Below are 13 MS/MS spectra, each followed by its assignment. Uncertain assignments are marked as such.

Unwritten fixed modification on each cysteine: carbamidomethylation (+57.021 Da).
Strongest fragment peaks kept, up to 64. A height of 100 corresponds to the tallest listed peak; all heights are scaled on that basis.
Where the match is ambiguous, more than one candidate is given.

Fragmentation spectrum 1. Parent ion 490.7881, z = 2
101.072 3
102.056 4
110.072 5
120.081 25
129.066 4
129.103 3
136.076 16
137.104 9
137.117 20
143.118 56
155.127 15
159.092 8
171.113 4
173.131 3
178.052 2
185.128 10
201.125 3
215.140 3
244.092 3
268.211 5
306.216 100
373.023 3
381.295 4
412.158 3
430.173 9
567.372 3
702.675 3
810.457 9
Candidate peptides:
- GLENWLLK[+8.0142] | 90%
Share of listed intensity explained: 42%; Order not fixed by the main ion series: G1-L2, E3-N4
Ion assignments: y1 = 155.127, y2 = 268.211, y3 = 381.295, y4 = 567.372, y6 = 810.457, b2 = 171.113, y1-H2O = 137.117, a2 = 143.118, internal ENW-H2O = 412.158, internal ENW = 430.173, imm E = 102.056, imm W = 159.092

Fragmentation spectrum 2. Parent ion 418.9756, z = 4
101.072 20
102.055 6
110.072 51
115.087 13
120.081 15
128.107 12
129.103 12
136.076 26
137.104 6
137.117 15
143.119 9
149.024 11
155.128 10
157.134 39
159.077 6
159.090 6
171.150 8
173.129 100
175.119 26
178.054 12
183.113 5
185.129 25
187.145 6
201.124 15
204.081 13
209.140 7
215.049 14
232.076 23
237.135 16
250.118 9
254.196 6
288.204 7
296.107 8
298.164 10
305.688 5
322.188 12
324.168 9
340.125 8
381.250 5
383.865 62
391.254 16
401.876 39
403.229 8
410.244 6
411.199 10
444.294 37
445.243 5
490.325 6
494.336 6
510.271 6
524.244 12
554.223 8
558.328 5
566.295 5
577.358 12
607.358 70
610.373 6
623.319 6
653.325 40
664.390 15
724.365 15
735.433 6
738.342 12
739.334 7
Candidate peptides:
- TVAIHSDVDASSVHVK[+8.0142] | 99%
Share of listed intensity explained: 30%; Order not fixed by the main ion series: T1-V2, A3-D7, V8-D9
Ion assignments: y1 = 155.128, y2 = 254.196, y3 = 391.254, y4 = 490.325, y5 = 577.358, y6 = 664.390, y7 = 735.433, b2 = 201.124, b7 = 724.365, y1-H2O = 137.117, b2-H2O = 183.113, a2 = 173.129, internal AIH = 322.188, internal SVH = 324.168, internal HSD = 340.125, internal SSVH = 411.199, imm H = 110.072

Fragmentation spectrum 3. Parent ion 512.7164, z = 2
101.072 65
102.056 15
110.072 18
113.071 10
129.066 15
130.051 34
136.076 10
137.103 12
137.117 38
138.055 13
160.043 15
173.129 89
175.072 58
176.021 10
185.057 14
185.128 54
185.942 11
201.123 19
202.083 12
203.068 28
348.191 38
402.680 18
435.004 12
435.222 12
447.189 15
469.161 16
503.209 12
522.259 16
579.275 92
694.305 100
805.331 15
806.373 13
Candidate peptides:
- DSQDGSSYR[+10.0083] | 99%
Share of listed intensity explained: 58%; Order not fixed by the main ion series: D1-S2
Ion assignments: y1 = 185.128, y2 = 348.191, y3 = 435.222, y4 = 522.259, y5 = 579.275, y6 = 694.305, b2 = 203.068, y7-NH3 = 805.331, y7-H2O++ = 402.680, b2-H2O = 185.057, a2 = 175.072, imm Q = 101.072, imm Y = 136.076

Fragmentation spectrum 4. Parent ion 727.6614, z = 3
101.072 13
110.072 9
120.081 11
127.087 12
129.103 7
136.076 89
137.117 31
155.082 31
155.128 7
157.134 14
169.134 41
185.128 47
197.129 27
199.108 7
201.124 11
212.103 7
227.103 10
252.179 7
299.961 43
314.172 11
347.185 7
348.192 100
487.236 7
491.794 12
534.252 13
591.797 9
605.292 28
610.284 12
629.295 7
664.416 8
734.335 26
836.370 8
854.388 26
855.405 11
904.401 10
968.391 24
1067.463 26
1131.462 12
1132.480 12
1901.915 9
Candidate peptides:
- GPVSGTEPEPVYSM[+15.9949]EAADYR[+10.0083] | 90%
Share of listed intensity explained: 68%; Order not fixed by the main ion series: G1-P2, V3-E9, P10-V11, S13-M14, A17-D18
Ion assignments: y1 = 185.128, y2 = 348.192, y4 = 534.252, y5 = 605.292, y6 = 734.335, y8 = 968.391, y9 = 1131.462, b2 = 155.082, b9 = 854.388, y8-CH4SO = 904.401, y9-CH4SO = 1067.463, b7-H2O = 610.284, b9-H2O = 836.370, a2 = 127.087, internal PV-CO = 169.134, internal PV = 197.129, internal EP-CO = 199.108, internal EP = 227.103, imm Y = 136.076

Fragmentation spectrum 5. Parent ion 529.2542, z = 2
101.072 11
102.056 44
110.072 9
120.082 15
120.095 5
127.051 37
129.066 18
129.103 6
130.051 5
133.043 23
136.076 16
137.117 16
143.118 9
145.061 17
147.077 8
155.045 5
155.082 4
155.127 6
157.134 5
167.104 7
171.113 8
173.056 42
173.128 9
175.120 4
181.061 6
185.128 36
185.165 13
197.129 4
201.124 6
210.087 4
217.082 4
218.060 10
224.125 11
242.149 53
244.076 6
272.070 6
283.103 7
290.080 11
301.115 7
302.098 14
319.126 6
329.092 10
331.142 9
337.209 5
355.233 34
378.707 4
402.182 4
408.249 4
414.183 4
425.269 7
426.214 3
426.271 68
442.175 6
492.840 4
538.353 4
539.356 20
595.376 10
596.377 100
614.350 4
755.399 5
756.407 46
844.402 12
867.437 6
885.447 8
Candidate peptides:
- GDECGLALGR[+10.0083] | 99%
Share of listed intensity explained: 64%; Order not fixed by the main ion series: G1-D2
Ion assignments: y1 = 185.128, y2 = 242.149, y3 = 355.233, y4 = 426.271, y5 = 539.356, y6 = 596.377, y7 = 756.407, y7++ = 378.707, y8 = 885.447, b2 = 173.056, b3 = 302.098, y8-H2O = 867.437, b2-H2O = 155.045, a2 = 145.061, internal GL-CO = 143.118, internal GL = 171.113, internal CG = 218.060, internal EC-H2O = 272.070, internal EC = 290.080, internal CGL = 331.142, internal CGLA = 402.182, imm E = 102.056, imm C(cam) = 133.043

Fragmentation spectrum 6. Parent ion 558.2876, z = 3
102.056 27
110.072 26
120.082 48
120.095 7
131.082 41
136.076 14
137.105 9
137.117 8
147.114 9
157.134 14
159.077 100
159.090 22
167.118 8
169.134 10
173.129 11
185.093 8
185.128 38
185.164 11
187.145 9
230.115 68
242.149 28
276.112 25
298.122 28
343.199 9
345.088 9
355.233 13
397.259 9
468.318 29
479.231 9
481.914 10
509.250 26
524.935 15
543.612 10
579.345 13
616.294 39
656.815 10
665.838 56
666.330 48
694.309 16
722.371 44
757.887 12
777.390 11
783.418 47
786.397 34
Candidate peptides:
- TGAISLTREGSQELNP | 40%
Ion assignments: y14++ = 757.887, y15++ = 786.397, b2 = 159.077, b3 = 230.115, b4 = 343.199, b13++ = 665.838, b14++ = 722.371, y15-H2O++ = 777.390, b13-H2O++ = 656.815, a2 = 131.082, internal GAI = 242.149, imm E = 102.056

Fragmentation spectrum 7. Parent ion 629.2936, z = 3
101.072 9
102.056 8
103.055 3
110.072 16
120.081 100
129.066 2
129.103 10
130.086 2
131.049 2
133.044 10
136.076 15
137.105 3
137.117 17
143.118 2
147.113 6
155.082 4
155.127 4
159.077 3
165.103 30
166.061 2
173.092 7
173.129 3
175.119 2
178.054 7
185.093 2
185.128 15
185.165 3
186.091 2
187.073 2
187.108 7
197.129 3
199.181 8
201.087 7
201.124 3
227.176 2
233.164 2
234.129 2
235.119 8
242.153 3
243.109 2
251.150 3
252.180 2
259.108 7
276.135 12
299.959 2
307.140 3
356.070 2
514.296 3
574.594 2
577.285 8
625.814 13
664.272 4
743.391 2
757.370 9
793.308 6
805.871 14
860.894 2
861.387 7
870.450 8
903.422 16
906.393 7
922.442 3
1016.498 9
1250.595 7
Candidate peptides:
- FQAECPHLCETSLAGR[+10.0083] | 99%
Share of listed intensity explained: 60%; Order not fixed by the main ion series: F1-Q2, A3-C5, E10-A14
Ion assignments: y1 = 185.128, y2 = 242.153, y7 = 743.391, y8 = 903.422, y9 = 1016.498, y10++ = 577.285, y11 = 1250.595, y11++ = 625.814, y14++ = 805.871, b2 = 276.135, y15-H2O++ = 860.894, y15-NH3++ = 861.387, b2-NH3 = 259.108, internal AG = 129.066, internal AE-CO = 173.092, internal SL-CO = 173.129, internal AE = 201.087, internal SL = 201.124, internal PH = 235.119, internal HL = 251.150, imm Q = 101.072, imm E = 102.056, imm H = 110.072, imm F = 120.081, imm C(cam) = 133.044

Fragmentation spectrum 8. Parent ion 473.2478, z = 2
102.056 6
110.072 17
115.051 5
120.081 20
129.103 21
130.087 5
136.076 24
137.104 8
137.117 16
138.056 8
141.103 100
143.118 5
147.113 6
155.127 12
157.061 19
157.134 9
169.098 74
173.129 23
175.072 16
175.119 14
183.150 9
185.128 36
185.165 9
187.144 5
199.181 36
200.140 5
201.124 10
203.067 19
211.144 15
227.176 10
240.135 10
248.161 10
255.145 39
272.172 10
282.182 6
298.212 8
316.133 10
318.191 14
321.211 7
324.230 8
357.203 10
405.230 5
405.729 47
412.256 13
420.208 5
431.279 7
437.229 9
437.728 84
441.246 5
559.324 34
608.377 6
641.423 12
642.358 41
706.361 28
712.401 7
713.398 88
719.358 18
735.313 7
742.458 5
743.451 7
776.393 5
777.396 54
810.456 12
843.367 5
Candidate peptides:
- APAM[+15.9949]FNIR[+10.0083] | 99%
Share of listed intensity explained: 56%; Order not fixed by the main ion series: none
Ion assignments: y1 = 185.128, y2 = 298.212, y3 = 412.256, y4 = 559.324, y5 = 706.361, y6 = 777.396, y7++ = 437.728, b2 = 169.098, b3 = 240.135, y5-CH4SO = 642.358, y6-CH4SO = 713.398, y7-CH4SO = 810.456, y7-CH4SO++ = 405.729, a2 = 141.103, precursor-CH4SO++ = 441.246, internal PAM[+15.9949] = 316.133, imm F = 120.081

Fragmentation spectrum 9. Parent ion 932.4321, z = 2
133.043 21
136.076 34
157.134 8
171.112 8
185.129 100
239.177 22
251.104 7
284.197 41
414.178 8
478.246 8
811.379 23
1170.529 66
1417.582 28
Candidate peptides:
- IAVYSCPFDGM[+31.9898]ITETK | 35%
Ion assignments: y4 = 478.246, y7 = 811.379, y10 = 1170.529, y12 = 1417.582, b2 = 185.129, b3 = 284.197, a2 = 157.134, internal AV = 171.112, imm C(cam) = 133.043, imm Y = 136.076

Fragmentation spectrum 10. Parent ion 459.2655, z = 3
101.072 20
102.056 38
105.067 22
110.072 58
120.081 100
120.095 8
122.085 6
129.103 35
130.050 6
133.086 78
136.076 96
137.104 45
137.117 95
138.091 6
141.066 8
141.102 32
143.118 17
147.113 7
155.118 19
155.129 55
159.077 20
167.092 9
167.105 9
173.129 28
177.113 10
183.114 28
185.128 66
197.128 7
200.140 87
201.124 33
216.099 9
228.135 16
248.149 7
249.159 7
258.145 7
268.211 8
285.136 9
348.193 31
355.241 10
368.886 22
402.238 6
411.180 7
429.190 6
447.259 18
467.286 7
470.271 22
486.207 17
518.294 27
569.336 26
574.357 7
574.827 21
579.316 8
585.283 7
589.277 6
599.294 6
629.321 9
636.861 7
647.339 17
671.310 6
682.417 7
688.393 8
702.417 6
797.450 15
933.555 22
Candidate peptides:
- NISQK[+8.0142]DIVDSIK[+8.0142] | 99%
Share of listed intensity explained: 29%; Order not fixed by the main ion series: N1-I2, S3-Q4
Ion assignments: y1 = 155.129, y2 = 268.211, y3 = 355.241, y4 = 470.271, y5 = 569.336, y6 = 682.417, y7 = 797.450, y8 = 933.555, y8++ = 467.286, y10++ = 574.827, b2 = 228.135, y1-H2O = 137.117, a2 = 200.140, precursor++ = 688.393, imm Q = 101.072

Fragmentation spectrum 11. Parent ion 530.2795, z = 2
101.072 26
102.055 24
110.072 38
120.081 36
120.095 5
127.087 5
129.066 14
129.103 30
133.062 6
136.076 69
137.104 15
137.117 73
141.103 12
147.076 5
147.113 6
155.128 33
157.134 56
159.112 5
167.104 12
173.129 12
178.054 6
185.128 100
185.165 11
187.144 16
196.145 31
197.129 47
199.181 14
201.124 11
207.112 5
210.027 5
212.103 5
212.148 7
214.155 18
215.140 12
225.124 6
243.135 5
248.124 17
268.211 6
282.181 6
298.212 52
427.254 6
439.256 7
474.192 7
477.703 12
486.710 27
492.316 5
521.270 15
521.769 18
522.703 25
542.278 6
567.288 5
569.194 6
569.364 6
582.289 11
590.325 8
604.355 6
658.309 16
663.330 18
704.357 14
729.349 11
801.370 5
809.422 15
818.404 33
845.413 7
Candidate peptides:
- QLNNYEIR[+10.0083] | 99%
Share of listed intensity explained: 34%; Order not fixed by the main ion series: Q1-L2
Ion assignments: y1 = 185.128, y2 = 298.212, y3 = 427.254, y4 = 590.325, y5 = 704.357, y6 = 818.404, y6-NH3 = 801.370, b2-NH3 = 225.124, a1 = 101.072, a2 = 214.155, precursor-H2O++ = 521.270, precursor-NH3++ = 521.769, imm E = 102.055, imm Y = 136.076

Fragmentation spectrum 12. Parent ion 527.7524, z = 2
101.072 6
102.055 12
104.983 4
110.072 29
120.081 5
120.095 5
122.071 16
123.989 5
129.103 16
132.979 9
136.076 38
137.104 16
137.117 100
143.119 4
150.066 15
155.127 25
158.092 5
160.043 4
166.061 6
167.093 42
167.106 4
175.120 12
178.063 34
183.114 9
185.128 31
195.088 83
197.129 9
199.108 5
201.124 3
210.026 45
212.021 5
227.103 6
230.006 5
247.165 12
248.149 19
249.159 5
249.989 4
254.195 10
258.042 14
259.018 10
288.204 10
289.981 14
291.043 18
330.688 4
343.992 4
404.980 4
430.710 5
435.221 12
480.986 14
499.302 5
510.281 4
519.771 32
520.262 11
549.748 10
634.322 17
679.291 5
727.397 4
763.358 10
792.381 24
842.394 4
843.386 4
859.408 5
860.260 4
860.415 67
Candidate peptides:
- GHPEFSTNR[+10.0083] | 98%
Share of listed intensity explained: 32%; Order not fixed by the main ion series: G1-H2, F5-N8
Ion assignments: y1 = 185.128, y5 = 634.322, y6 = 763.358, y7 = 860.415, y7++ = 430.710, b2 = 195.088, y7-H2O = 842.394, y7-NH3 = 843.386, a2 = 167.093, imm E = 102.055, imm H = 110.072, imm F = 120.081

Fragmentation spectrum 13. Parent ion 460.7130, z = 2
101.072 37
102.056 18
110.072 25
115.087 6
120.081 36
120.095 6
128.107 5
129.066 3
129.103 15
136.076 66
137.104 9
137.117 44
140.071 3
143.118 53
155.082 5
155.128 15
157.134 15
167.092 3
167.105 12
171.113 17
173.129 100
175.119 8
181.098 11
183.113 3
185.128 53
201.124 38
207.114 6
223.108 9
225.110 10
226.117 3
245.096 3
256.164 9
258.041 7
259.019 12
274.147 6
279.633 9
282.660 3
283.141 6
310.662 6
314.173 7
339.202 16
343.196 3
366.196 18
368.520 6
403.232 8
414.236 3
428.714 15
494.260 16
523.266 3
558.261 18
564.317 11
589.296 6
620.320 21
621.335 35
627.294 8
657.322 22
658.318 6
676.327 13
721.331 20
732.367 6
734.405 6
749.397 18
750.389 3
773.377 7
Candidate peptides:
- M[+15.9949]PSGEFAR[+10.0083] | 85%
Share of listed intensity explained: 19%; Order not fixed by the main ion series: G4-E5
Ion assignments: y1 = 185.128, y2 = 256.164, y3 = 403.232, y5 = 589.296, y6 = 676.327, y7 = 773.377, b2 = 245.096, y6-H2O = 658.318, b2-CH4SO = 181.098, precursor-CH4SO++ = 428.714, imm E = 102.056, imm F = 120.081

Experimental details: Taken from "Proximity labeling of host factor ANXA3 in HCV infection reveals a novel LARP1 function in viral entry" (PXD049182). Sample conditions: organism: Homo sapiens; hepatitis C virus; strain: Huh7.5; material: cell lysate streptavidin pull-down; extract: biotinylated proteins, streptavidin enrichment, in-gel trypsin digest. Digestion: trypsin. For these measurements the instrument was Q Exactive and fragmentation was done by HCD.